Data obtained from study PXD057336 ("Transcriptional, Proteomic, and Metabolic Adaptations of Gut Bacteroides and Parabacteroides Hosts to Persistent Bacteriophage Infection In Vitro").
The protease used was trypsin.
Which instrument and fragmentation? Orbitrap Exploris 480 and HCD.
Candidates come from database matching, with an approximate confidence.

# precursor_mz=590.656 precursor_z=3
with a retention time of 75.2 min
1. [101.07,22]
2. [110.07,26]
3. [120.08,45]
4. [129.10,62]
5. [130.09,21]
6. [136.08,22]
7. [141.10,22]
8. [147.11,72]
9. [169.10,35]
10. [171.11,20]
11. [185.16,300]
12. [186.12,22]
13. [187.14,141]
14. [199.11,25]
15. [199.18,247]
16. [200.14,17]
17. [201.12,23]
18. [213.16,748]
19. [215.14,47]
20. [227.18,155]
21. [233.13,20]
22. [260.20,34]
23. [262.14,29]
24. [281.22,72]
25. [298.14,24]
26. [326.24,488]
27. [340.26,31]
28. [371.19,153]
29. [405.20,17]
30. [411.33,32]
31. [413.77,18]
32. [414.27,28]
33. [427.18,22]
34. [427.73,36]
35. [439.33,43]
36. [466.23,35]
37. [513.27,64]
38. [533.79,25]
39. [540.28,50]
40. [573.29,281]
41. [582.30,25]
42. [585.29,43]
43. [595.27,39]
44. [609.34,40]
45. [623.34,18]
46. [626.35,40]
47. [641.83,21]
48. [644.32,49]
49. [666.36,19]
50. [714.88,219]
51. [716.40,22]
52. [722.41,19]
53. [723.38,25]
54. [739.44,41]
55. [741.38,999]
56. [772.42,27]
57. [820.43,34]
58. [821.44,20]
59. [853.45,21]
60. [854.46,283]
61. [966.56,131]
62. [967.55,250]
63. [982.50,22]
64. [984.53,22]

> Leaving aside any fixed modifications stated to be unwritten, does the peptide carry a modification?
No, none.

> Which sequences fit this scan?
LLDPPLHEFVPHDLK
Assignment confidence: confident

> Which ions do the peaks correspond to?
immonium H: 110.07
immonium F: 120.08
y1-H2O: 129.10
y1-NH3: 130.09
y1: 147.11
a2: 199.18
b2: 227.18
y2: 260.20
y5: 609.34
y11 2+: 666.36
y12 2+: 714.88
y14-NH3 2+: 820.43
y8: 984.53
Probably co-isolated: VLILPAPAEEK [z=2] - b2 213.16, b3 326.24, y3 405.20, b4 439.33, y5 573.29, y6 644.32, y7 741.38, y8 854.46, y9 967.55